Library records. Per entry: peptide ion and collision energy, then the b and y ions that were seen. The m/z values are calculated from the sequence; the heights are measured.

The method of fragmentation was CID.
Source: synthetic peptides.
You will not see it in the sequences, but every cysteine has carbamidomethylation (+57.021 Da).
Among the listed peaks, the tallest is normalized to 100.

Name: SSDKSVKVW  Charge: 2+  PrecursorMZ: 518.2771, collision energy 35
175.0713 = 5% b2
205.0972 = 61% y1
253.1163 = 1% b5(2+)
290.0983 = 4% b3
304.1656 = 50% y2
366.6980 = 4% b7(2+)
373.7316 = 16% y6(2+)
416.2322 = 69% b8(2+)
418.1932 = 10% b4
431.2451 = 32% y7(2+)
432.2605 = 18% y3
474.7611 = 14% y8(2+)
505.2253 = 8% b5
531.3289 = 9% y4
604.2937 = 31% b6
618.3610 = 46% y5
732.3887 = 49% b7
746.4559 = 13% y6
831.4570 = 100% b8
861.4828 = 9% y7
948.5149 = 1% y8

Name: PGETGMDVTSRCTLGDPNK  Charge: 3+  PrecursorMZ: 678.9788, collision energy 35
237.1214 = 1% y4(2+)
261.1557 = 3% y2
284.1241 = 5% b3
322.1741 = 2% y6(2+)
358.2085 = 32% y3
385.1718 = 4% b4
442.1932 = 2% b5
473.2354 = 2% y4
530.2569 = 3% y5
566.2586 = 2% b11(2+)
573.2337 = 4% b6
574.2798 = 5% y10(2+)
624.8037 = 7% y11(2+)
646.2739 = 6% b12(2+)
688.2607 = 6% b7
696.7977 = 2% b13(2+)
731.8514 = 8% y13(2+)
744.3887 = 4% y7
753.3398 = 4% b14(2+)
781.8505 = 1% b15(2+)
787.3291 = 3% b8
797.3716 = 6% y14(2+)
825.8823 = 22% y15(2+)
839.3640 = 100% b16(2+)
876.4062 = 28% y16(2+)
888.3768 = 4% b9
904.4193 = 2% y8
944.9118 = 5% b18(2+)
975.4088 = 1% b10
1060.5204 = 1% y9
1131.5099 = 1% b11
1147.5525 = 1% y10
1248.6001 = 1% y11
1291.5405 = 1% b12
1347.6686 = 1% y12
1505.6722 = 1% b14
1562.6937 = 1% b15

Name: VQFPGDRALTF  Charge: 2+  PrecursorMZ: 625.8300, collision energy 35
228.1343 = 38% b2
267.1339 = 20% y2
304.1818 = 1% y5(2+)
361.6952 = 1% y6(2+)
375.2027 = 37% b3
380.2180 = 1% y3
390.2060 = 1% y7(2+)
436.2247 = 1% b8(2+)
438.7323 = 4% y8(2+)
451.2551 = 1% y4
472.2554 = 1% b4
492.7667 = 9% b9(2+)
512.2665 = 55% y9(2+)
529.2769 = 12% b5
543.2905 = 74% b10(2+)
576.2958 = 4% y10(2+)
607.3562 = 13% y5
644.3038 = 1% b6
722.3832 = 1% y6
779.4046 = 5% y7
800.4050 = 3% b7
871.4421 = 4% b8
876.4574 = 100% y8
984.5261 = 39% b9
1023.5258 = 61% y9
1085.5739 = 6% b10
1151.5844 = 1% y10

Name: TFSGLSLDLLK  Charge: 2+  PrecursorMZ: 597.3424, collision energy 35
249.1234 = 27% b2
260.1969 = 2% y2
301.1996 = 1% y5(2+)
336.1554 = 7% b3
373.2809 = 4% y3
393.1768 = 2% b4
401.2577 = 1% y7(2+)
473.2844 = 2% y9(2+)
488.3079 = 24% y4
506.2609 = 15% b5
546.8186 = 7% y10(2+)
601.3920 = 3% y5
688.4240 = 55% y6
706.3770 = 1% b7
801.5081 = 13% y7
821.4039 = 2% b8
858.5295 = 23% y8
934.4880 = 2% b9
945.5615 = 100% y9
1047.5721 = 4% b10
1092.6299 = 1% y10

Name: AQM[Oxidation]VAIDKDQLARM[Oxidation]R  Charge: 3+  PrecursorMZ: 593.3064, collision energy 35
175.1190 = 1% y1
200.1030 = 12% b2
239.6314 = 1% y3(2+)
275.1499 = 1% y4(2+)
322.1544 = 1% y2
347.1384 = 7% b3
395.7213 = 27% y6(2+)
437.2286 = 1% b8(2+)
446.2068 = 3% b4
453.2347 = 3% y7(2+)
478.2555 = 1% y3
494.7420 = 1% b9(2+)
517.2822 = 35% y8(2+)
549.2926 = 2% y4
574.7957 = 13% y9(2+)
615.3134 = 1% b11(2+)
630.3279 = 2% b6
631.3377 = 16% y10(2+)
662.3766 = 1% y5
666.8563 = 45% y11(2+)
716.3904 = 48% y12(2+)
728.8824 = 1% b13(2+)
745.3549 = 3% b7
789.9081 = 99% y13(2+)
790.4352 = 100% y6
802.4001 = 2% b14(2+)
853.9374 = 1% y14(2+)
873.4499 = 1% b8
905.4622 = 1% y7
988.4768 = 9% b9
1033.5571 = 1% y8
1116.5354 = 1% b10
1229.6195 = 1% b11
1300.6566 = 1% b12

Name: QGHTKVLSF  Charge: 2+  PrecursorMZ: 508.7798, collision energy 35
166.0863 = 14% y1
186.0873 = 1% b2
212.6006 = 1% b4(2+)
253.1183 = 41% y2
276.6481 = 1% b5(2+)
297.1865 = 1% y5(2+)
323.1462 = 5% b3
326.1823 = 1% b6(2+)
366.2024 = 7% y3
382.7243 = 14% b7(2+)
416.2398 = 100% y7(2+)
424.1939 = 3% b4
426.2403 = 54% b8(2+)
444.7505 = 6% y8(2+)
465.2708 = 5% y4
552.2889 = 3% b5
593.3657 = 11% y5
651.3573 = 4% b6
694.4134 = 17% y6
764.4413 = 22% b7
831.4723 = 13% y7
851.4734 = 5% b8
888.4938 = 1% y8

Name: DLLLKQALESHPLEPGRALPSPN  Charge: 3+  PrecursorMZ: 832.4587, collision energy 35
229.1183 = 1% b2
230.1135 = 1% y2
292.1943 = 1% b5(2+)
317.1456 = 1% y3
342.2024 = 21% b3
356.2236 = 1% b6(2+)
406.2247 = 1% y8(2+)
414.1983 = 13% y4
448.2842 = 1% b8(2+)
454.7511 = 2% y9(2+)
455.2864 = 9% b4
519.2723 = 2% y10(2+)
527.2824 = 2% y5
556.3215 = 1% b10(2+)
575.8144 = 1% y11(2+)
583.3813 = 2% b5
598.3195 = 1% y6
624.3408 = 39% y12(2+)
624.8510 = 39% b11(2+)
673.3774 = 5% b12(2+)
711.4399 = 11% b6
729.9194 = 15% b13(2+)
736.3862 = 30% y14(2+)
754.4206 = 4% y7
782.4771 = 10% b7
794.4407 = 100% b14(2+)
800.9075 = 9% y15(2+)
811.4421 = 11% y8
842.9670 = 2% b15(2+)
857.4496 = 9% y16(2+)
871.4778 = 2% b16(2+)
892.9681 = 22% y17(2+)
895.5612 = 8% b8
908.4948 = 87% y9
949.5283 = 12% b17(2+)
956.9974 = 38% y18(2+)
985.0469 = 4% b18(2+)
1021.0449 = 44% y19(2+)
1024.6038 = 16% b9
1037.5375 = 21% y10
1041.5890 = 52% b19(2+)
1077.5869 = 38% y20(2+)
1090.1154 = 4% b20(2+)
1111.6357 = 15% b10
1133.6313 = 39% b21(2+)
1134.1289 = 39% y21(2+)
1150.6215 = 10% y11
1182.1577 = 2% b22(2+)
1190.6710 = 1% y22(2+)
1247.6743 = 92% y12
1248.6947 = 69% b11
1345.7474 = 1% b12
1384.7332 = 2% y13
1458.8315 = 1% b13
1471.7653 = 2% y14
1587.8740 = 1% b14
1600.8077 = 1% y15
1713.8918 = 1% y16
1741.9484 = 1% b16
1784.9290 = 1% y17
1969.0865 = 1% b18

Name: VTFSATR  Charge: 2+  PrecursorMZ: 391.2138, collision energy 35
175.1190 = 1% y1
201.1234 = 41% b2
276.1666 = 4% y2
291.1557 = 7% y5(2+)
341.6796 = 2% y6(2+)
347.2037 = 7% y3
348.1918 = 3% b3
434.2358 = 15% y4
435.2238 = 7% b4
506.2609 = 1% b5
581.3042 = 100% y5
607.3086 = 1% b6
682.3519 = 6% y6

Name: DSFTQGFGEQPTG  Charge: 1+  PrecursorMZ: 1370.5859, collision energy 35
402.1983 = 1% y4
451.1823 = 1% b4
531.2409 = 1% y5
579.2409 = 2% b5
588.2624 = 2% y6
636.2624 = 2% b6
735.3308 = 5% y7
783.3308 = 15% b7
792.3522 = 18% y8
840.3522 = 4% b8
920.4108 = 6% y9
969.3948 = 24% b9
1021.4585 = 8% y10
1097.4534 = 100% b10
1168.5270 = 4% y11
1194.5062 = 3% b11
1255.5590 = 2% y12
1295.5538 = 14% b12

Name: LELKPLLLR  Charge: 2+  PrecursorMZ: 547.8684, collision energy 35
175.1190 = 1% y1
243.1339 = 16% b2
257.6892 = 1% y4(2+)
288.2030 = 1% y2
291.1865 = 1% b5(2+)
306.2156 = 2% y5(2+)
356.2180 = 5% b3
370.2631 = 3% y6(2+)
401.2871 = 1% y3
404.2706 = 1% b7(2+)
426.8051 = 27% y7(2+)
460.8126 = 1% b8(2+)
484.3130 = 1% b4
491.3264 = 4% y8(2+)
514.3712 = 2% y4
581.3657 = 1% b5
611.4239 = 100% y5
694.4498 = 1% b6
739.5189 = 14% y6
807.5339 = 1% b7
852.6029 = 16% y7
920.6179 = 2% b8
981.6455 = 1% y8

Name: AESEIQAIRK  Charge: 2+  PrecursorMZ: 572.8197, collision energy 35
201.0870 = 9% b2
288.1190 = 5% b3
303.2139 = 16% y2
308.2005 = 1% y5(2+)
364.7425 = 6% y6(2+)
416.2980 = 11% y3
417.1616 = 13% b4
429.2638 = 6% y7(2+)
472.7798 = 100% y8(2+)
487.3351 = 32% y4
499.7669 = 3% b9(2+)
530.2457 = 5% b5
537.3011 = 11% y9(2+)
615.3937 = 50% y5
658.3043 = 3% b6
728.4777 = 30% y6
729.3414 = 15% b7
842.4254 = 4% b8
857.5203 = 8% y7
944.5524 = 29% y8
998.5266 = 13% b9
1073.5950 = 1% y9

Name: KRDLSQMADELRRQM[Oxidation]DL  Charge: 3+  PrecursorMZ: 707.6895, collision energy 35
247.1288 = 1% y2
257.1608 = 1% b4(2+)
285.2033 = 11% b2
364.7061 = 5% b6(2+)
394.1642 = 3% y3
400.2303 = 13% b3
417.7162 = 5% y6(2+)
430.2263 = 5% b7(2+)
465.7449 = 6% b8(2+)
474.2582 = 41% y7(2+)
513.3143 = 7% b4
522.2228 = 3% y4
523.2584 = 11% b9(2+)
538.7795 = 100% y8(2+)
587.7797 = 7% b10(2+)
596.2930 = 12% y9(2+)
600.3464 = 14% b5
631.8115 = 74% y10(2+)
644.3217 = 41% b11(2+)
678.3239 = 9% y5
722.3723 = 5% b12(2+)
728.4050 = 7% b6
761.3610 = 11% y12(2+)
800.4229 = 18% b13(2+)
804.8771 = 6% y13(2+)
834.4250 = 5% y6
859.4454 = 5% b7
861.4191 = 35% y14(2+)
864.4521 = 3% b14(2+)
918.9326 = 69% y15(2+)
930.4825 = 15% b8
937.9698 = 7% b15(2+)
947.5091 = 7% y7
995.4833 = 18% b16(2+)
996.9831 = 24% y16(2+)
1045.5095 = 98% b9
1076.5518 = 3% y8
1174.5521 = 27% b10
1191.5786 = 1% y9
1287.6361 = 1% b11
1443.7373 = 1% b12